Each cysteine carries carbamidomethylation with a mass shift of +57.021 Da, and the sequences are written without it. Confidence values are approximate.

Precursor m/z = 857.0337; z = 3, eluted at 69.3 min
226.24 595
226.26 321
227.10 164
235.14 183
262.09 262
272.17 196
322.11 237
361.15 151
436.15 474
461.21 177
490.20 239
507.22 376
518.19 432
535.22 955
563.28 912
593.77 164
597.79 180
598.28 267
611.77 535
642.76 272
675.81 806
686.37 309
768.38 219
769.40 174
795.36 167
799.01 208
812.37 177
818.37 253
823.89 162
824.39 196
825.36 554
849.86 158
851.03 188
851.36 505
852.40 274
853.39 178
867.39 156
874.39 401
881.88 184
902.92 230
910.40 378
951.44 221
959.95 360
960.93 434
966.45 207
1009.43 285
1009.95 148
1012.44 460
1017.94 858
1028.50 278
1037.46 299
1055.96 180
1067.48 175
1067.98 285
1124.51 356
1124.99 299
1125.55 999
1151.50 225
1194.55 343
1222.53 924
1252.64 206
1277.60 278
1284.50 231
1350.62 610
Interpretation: SSM(ox)NVNTGGGPASTS(ph)PPYGIHHASF (95%)
Modifications: oxidation on M3 and phosphorylation on S15 | Formula: C106H158N31O40PS | Precursor error: +2.0 ppm | Backbone bonds with an ion: 12 of 24 | Neutral mass: 2568.079 Da
Peak annotations:
226.24 595 ?
226.26 321 ?
227.10 164 ?
235.14 183 ?
262.09 262 int(M(ox)N)
272.17 196 ?
322.11 237 b3
361.15 151 int(M(ox)NV)
436.15 474 b4
461.21 177 y4
490.20 239 ?
507.22 376 a5
518.19 432 b5-17
535.22 955 b5
563.28 912 y10^2
593.77 164 ?
597.79 180 y11-98^2
598.28 267 y5
611.77 535 ?
642.76 272 ?
675.81 806 ?
686.37 309 ?
768.38 219 y7
769.40 174 ?
795.36 167 ?
799.01 208 y23^3
812.37 177 ?
818.37 253 ?
823.89 162 ?
824.39 196 ?
825.36 554 ?
849.86 158 ?
851.03 188 precursor-18^3
851.36 505 precursor-17^3
852.40 274 ?
853.39 178 ?
867.39 156 ?
874.39 401 ?
881.88 184 y17^2
902.92 230 ?
910.40 378 y18^2
951.44 221 ?
959.95 360 ?
960.93 434 y19^2
966.45 207 ?
1009.43 285 y20-17^2
1009.95 148 ?
1012.44 460 ?
1017.94 858 y20^2
1028.50 278 y9
1037.46 299 ?
1055.96 180 ?
1067.48 175 y21^2
1067.98 285 y21^2 M+1
1124.51 356 ?
1124.99 299 ?
1125.55 999 y10
1151.50 225 ?
1194.55 343 ?
1222.53 924 ?
1252.64 206 ?
1277.60 278 ?
1284.50 231 ?
1350.62 610 ?

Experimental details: Source species: Arabidopsis thaliana. Sample conditions: strain: Col-0; genotype: wild type; material: root; treatment: abscisic acid (ABA); dose: 50 µM; time: 0 min; extract: phosphopeptide enrichment (HAMMOC). Peptides were produced with trypsin as the protease. Instrument: Q Exactive (fragmentation by HCD).